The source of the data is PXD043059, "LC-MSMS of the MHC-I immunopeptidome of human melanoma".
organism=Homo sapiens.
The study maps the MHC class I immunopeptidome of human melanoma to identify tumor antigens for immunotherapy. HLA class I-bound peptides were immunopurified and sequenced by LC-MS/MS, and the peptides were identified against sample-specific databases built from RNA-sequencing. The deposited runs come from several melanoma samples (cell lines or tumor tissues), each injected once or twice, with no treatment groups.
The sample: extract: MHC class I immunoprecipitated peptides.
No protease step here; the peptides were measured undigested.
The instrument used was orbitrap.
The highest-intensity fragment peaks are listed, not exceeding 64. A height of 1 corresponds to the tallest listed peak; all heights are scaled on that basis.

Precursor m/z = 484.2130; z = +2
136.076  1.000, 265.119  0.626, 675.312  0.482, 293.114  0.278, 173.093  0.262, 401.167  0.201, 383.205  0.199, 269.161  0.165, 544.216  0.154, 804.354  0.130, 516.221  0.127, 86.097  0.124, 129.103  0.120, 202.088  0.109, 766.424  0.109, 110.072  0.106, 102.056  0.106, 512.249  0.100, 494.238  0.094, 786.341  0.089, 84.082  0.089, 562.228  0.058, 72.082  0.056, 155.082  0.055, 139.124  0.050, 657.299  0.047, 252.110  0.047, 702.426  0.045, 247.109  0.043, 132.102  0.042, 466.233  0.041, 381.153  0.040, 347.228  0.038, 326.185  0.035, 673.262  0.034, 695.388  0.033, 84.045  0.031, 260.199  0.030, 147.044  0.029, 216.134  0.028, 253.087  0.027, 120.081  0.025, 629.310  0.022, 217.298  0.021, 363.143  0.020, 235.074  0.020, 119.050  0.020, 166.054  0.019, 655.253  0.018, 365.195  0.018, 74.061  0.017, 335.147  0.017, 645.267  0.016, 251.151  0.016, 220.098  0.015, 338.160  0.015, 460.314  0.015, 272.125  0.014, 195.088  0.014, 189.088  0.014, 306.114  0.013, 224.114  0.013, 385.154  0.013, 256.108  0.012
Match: YEYEGGHI (firm, 99%)
Calculated mass: 966.4083 Da
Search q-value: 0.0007
Precursor neutral mass: 966.411 Da
Annotated peaks:
E-H2O immonium 84.045
L/I immonium 86.097
E immonium 102.056
H immonium 110.072
y1 132.102
Y immonium 136.076
int. GH 195.088
y2-H2O 251.151
int. GGH 252.110
a2 265.119
y2 269.161
b2 293.114
y3 326.185
y6++ 338.160
y4-H2O 365.195
int. EGGH 381.153
y4 383.205
y5-H2O 494.238
y5 512.249
y6-H2O 657.299
y6 675.312
y7-H2O 786.341
y7 804.354